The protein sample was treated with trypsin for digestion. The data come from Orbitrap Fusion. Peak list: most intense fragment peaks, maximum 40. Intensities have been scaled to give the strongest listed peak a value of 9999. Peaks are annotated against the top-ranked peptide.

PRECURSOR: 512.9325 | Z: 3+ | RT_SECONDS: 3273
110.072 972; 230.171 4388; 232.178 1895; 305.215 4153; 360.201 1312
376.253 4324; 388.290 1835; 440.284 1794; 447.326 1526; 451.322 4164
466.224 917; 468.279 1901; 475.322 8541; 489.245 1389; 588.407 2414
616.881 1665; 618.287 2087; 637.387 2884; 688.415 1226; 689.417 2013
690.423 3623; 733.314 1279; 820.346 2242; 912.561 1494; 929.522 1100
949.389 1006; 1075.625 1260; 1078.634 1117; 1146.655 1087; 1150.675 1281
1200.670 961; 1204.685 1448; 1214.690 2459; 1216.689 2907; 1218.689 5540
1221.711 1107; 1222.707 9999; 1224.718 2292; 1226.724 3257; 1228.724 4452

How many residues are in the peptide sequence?
It has 11 residues.

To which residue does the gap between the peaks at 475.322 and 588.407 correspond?
Subtraction gives 113.085, which matches the residue mass of leucine or isoleucine (L/I) (113.084).

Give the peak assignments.
305.215 → intact tag
360.201 → y3
376.253 → b1
447.326 → a2
475.322 → b2
489.245 → y4
588.407 → b3
618.287 → y5
733.314 → y6
820.346 → y7
949.389 → y8

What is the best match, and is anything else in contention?
[TMTpro]-AVIESDEEQGR
ID confidence: 0.99

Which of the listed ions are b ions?
b1, b2 and b3.

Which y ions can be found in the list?
y3, y4, y5, y6, y7 and y8.

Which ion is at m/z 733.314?
Assignment for m/z 733.314: y6, i.e. the last 6 residues (DEEQGR), charge 1+.